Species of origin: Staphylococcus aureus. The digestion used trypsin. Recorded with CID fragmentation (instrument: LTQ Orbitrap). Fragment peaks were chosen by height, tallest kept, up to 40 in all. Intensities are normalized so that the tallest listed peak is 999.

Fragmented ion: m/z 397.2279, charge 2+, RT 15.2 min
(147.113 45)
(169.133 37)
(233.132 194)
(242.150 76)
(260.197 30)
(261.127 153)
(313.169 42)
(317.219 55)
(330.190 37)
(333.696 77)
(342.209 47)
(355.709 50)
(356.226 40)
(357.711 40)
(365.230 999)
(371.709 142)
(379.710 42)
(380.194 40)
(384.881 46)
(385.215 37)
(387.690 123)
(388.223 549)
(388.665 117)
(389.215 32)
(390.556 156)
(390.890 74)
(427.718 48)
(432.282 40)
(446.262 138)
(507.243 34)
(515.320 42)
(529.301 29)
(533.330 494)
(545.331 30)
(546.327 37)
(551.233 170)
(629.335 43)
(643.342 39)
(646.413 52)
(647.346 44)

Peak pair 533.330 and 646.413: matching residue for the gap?
Gap: 113.083 | Match: leucine or isoleucine (L/I) | Residue mass: 113.084

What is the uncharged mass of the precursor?
Neutral mass = 2 × (m/z − 1.00728) = 792.441 Da.

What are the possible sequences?
#1 M[+15.9949]LTTAIK (high)

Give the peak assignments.
147.11 → y1
260.20 → y2
432.28 → y4
533.33 → y5
646.41 → y6
261.13 → b2
647.35 → b6
515.32 → y5-H2O
629.34 → b6-H2O
233.13 → a2
365.23 → parent-CH4SO++
388.22 → parent-H2O++

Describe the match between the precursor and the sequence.
From the calculated m/z, 397.2280, an error of -0.4 ppm follows.